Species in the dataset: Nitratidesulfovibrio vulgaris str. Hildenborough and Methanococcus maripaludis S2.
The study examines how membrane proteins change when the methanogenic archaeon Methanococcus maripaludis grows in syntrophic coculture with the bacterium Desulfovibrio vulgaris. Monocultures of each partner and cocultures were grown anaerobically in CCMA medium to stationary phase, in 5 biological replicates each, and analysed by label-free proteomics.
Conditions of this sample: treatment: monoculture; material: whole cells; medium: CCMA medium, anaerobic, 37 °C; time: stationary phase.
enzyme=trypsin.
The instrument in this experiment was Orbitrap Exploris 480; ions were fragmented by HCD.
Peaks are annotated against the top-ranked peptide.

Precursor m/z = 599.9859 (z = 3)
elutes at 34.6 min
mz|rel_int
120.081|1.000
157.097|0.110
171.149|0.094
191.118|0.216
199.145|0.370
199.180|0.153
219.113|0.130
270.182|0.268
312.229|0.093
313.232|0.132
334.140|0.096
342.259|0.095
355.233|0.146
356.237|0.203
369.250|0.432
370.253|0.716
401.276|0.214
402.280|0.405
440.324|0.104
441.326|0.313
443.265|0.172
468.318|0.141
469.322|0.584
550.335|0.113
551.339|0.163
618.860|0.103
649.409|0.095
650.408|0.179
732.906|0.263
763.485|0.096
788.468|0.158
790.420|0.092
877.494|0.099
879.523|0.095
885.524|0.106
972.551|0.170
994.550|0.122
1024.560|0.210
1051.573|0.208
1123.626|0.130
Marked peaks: 877.494 is y7; 1024.560 is y8; 1123.626 is y9; 618.860 is y10^2; 732.906 is y12^2; 790.420 is y13^2; 219.113 is b2; 334.140 is b3; 191.118 is a2; 120.081 is Imm-F
Top hit: FADPMLVFDFSKPRK (fairly confident)
Modified residues: none; Molecular formula: C85H128N20O21S; Theoretical neutral mass: 1796.9284 Da; Precursor error: +4.2 ppm; Intensity explained: 27%; Bonds covered: 6 of 14; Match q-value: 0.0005; From protein: Methyl-coenzyme M reductase subunit alpha (mcrA, Q6LWZ5); Position in protein: 516-530; Protein's organism: Methanococcus maripaludis; Specificity: one end was not made by the enzyme